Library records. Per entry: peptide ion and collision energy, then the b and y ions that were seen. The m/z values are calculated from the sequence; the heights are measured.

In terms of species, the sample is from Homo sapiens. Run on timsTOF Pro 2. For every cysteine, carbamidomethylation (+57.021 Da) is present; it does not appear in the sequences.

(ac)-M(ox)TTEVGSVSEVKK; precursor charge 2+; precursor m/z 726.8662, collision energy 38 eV
[275.208]=100 = y2;
[374.276]=88 = y3;
[521.191]=49 = b4;
[590.351]=74 = y5;
[620.260]=46 = b5;
[689.419]=58 = y6;
[776.451]=63 = y7;
[833.473]=33 = y8;
[932.541]=60 = y9;
[1061.584]=71 = y10;
[1162.631]=64 = y11;
[1263.679]=32 = y12;
[1306.620]=74 = b12

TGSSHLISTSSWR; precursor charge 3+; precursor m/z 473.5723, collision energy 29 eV
[361.198]=24 = y2;
[448.230]=41 = y3;
[470.199]=83 = b5;
[535.262]=62 = y4;
[543.788]=55 = y9++;
[583.283]=23 = b6;
[587.304]=66 = y10++;
[630.820]=46 = y11++;
[636.310]=33 = y5;
[659.331]=42 = y12++;
[696.367]=59 = b7;
[723.342]=90 = y6;
[783.400]=64 = b8;
[836.426]=44 = y7;
[949.510]=100 = y8

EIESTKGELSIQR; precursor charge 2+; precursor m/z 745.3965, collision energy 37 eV
[459.209]=29 = b4;
[503.294]=74 = y4;
[616.378]=65 = y5;
[688.351]=49 = b6;
[745.373]=62 = b7;
[745.420]=100 = y6;
[802.442]=44 = y7;
[874.415]=34 = b8;
[930.537]=48 = y8;
[1031.584]=69 = y9;
[1118.616]=9 = y10

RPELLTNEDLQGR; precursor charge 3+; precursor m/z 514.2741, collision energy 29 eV
[232.140]=17 = y2;
[254.161]=18 = b2;
[305.190]=16 = b5++;
[355.713]=23 = b6++;
[359.180]=21 = y6++;
[360.199]=25 = y3;
[383.204]=37 = b3;
[412.735]=25 = b7++;
[466.725]=18 = y8++;
[473.283]=38 = y4;
[477.256]=13 = b8++;
[496.288]=65 = b4;
[588.310]=100 = y5;
[609.372]=86 = b5;
[710.420]=63 = b6;
[717.353]=38 = y6;
[824.462]=41 = b7;
[831.396]=39 = y7;
[932.443]=14 = y8;
[953.505]=16 = b8;
[1068.532]=10 = b9

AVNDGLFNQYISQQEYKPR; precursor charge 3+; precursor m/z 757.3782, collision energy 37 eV
[272.172]=59 = y2;
[285.156]=73 = b3;
[400.183]=49 = b4;
[400.267]=85 = y3;
[518.265]=63 = y8++;
[563.330]=37 = y4;
[570.288]=64 = b6;
[574.807]=55 = y9++;
[692.373]=70 = y5;
[720.367]=92 = y11++;
[777.389]=82 = y12++;
[820.431]=56 = y6;
[850.923]=56 = y13++;
[907.465]=60 = y14++;
[935.976]=41 = y15++;
[948.490]=83 = y7;
[959.458]=56 = b9;
[993.489]=47 = y16++;
[1035.522]=83 = y8;
[1050.511]=100 = y17++;
[1311.669]=39 = y10

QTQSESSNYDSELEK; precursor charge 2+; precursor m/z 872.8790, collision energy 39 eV
[358.172]=81 = b3;
[389.239]=75 = y3;
[605.314]=100 = y5;
[661.279]=64 = b6;
[720.341]=92 = y6;
[883.404]=86 = y7;
[997.447]=45 = y8;
[1084.479]=47 = y9;
[1171.511]=55 = y10